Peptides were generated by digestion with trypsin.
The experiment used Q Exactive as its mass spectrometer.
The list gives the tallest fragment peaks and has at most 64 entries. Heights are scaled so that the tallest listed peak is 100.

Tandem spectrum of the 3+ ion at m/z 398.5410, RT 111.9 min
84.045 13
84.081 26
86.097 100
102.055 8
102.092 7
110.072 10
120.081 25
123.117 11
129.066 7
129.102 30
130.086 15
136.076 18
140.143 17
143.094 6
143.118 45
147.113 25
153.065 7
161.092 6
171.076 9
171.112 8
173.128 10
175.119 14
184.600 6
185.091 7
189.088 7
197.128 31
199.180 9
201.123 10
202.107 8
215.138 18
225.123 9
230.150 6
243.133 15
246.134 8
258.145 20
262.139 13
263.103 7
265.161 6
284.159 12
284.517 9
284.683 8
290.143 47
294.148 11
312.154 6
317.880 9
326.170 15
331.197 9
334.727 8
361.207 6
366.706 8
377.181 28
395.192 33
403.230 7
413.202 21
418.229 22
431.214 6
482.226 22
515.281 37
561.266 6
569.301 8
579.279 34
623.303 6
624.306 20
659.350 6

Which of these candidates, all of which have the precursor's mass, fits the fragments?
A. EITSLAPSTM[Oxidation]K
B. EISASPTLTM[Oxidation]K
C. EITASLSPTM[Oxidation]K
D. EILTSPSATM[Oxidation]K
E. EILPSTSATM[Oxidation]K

Result: A, EITSLAPSTM[Oxidation]K. Ion matches (b and y): 8 for A, 4 for B, 6 for C, 4 for D and 4 for E.

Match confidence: almost certain, 99%
Identified fragments:
immonium E-H2O 84.045
immonium K-NH3 84.081
immonium L/I 86.097
a(1) 102.055
y(1)-H2O 129.102
y(1)-NH3 130.086
y(1) 147.113
int(TS-CO) 161.092
int(TS-H2O) 171.076
int(SL-CO) 173.128
int(PS) 185.091
int(TS) 189.088
int(SL) 201.123
a(2) 215.138
b(2)-H2O 225.123
y(2)-CH4SO 230.150
b(2) 243.133
y(5)-CH4SO++ 258.145
y(5)++ 290.143
y(2) 294.148
b(3)-H2O 326.170
y(3)-CH4SO 331.197
y(3)-H2O 377.181
y(3) 395.192
b(4)-H2O 413.202
y(4)-CH4SO 418.229
b(4) 431.214
y(4) 482.226
y(5)-CH4SO 515.281
y(5)-H2O 561.266
y(5) 579.279